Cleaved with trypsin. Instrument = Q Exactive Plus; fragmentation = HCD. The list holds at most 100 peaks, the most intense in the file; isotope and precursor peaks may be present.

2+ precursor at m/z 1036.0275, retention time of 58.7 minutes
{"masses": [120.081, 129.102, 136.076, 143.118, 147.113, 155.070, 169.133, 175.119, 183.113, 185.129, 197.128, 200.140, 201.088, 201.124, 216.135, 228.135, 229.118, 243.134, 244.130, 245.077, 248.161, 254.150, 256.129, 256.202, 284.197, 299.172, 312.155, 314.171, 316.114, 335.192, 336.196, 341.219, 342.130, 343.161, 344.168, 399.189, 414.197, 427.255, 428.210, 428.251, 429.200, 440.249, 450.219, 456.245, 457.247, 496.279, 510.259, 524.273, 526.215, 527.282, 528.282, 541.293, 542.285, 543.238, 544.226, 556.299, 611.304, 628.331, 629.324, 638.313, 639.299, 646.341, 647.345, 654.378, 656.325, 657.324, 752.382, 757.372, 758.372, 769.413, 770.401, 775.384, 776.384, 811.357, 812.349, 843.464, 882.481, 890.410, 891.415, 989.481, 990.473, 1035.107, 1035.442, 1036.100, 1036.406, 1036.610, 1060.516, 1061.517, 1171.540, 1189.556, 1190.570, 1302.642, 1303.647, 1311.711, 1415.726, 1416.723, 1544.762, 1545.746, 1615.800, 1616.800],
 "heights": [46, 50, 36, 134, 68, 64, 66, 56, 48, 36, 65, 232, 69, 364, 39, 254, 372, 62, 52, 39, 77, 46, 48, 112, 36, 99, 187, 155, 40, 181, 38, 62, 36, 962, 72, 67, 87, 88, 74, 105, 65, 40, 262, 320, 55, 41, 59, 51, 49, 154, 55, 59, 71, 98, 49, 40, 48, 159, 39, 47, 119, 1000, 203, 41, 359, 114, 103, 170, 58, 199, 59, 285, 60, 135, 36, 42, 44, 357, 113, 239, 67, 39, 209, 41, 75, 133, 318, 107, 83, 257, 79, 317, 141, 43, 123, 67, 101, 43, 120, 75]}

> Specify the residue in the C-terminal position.
K = lysine.

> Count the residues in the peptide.
The peptide has 19 residues.

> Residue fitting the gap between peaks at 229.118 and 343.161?
Measured gap 114.043 versus residue mass 114.043: a match to asparagine (N).

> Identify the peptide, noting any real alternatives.
DINIAEIIEAVDEPVDSTK
P(correct): 0.99

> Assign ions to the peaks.
147.113 y1, 248.161 y2, 335.192 y3, 450.219 y4, 646.341 y6, 775.384 y7, 890.410 y8, 989.481 y9, 1060.516 y10, 1189.556 y11, 1302.642 y12, 1415.726 y13, 1544.762 y14, 1615.800 y15, 229.118 b2, 343.161 b3, 456.245 b4, 527.282 b5, 656.325 b6, 769.413 b7, 129.102 y1-H2O, 628.331 y6-H2O, 757.372 y7-H2O, 1171.540 y11-H2O, 510.259 b5-NH3, 638.313 b6-H2O, 639.299 b6-NH3, 752.382 b7-NH3, 201.124 a2, 428.251 a4, 169.133 int. PV-CO, 185.129 int. IA, 197.128 int. PV, 200.140 int. IN-CO, 201.088 int. AE, 228.135 int. IN, 243.134 int. EI, 245.077 int. DE, 299.172 int. NIA, 312.155 int. PVD, 314.171 int. IAE, 341.219 int. INI, 342.130 int. DEP, 399.189 int. PVDS, 427.255 int. IAEI, 336.196 y3 isotope, 344.168 b3 isotope, 457.247 b4 isotope, 528.282 b5 isotope, 647.345 y6 isotope, 657.324 b6 isotope, 758.372 y7-H2O isotope, 776.384 y7 isotope, 891.415 y8 isotope, 1061.517 y10 isotope, 1190.570 y11 isotope, 1303.647 y12 isotope, 1416.723 y13 isotope, 1616.800 y15 isotope

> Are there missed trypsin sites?
Count: 0.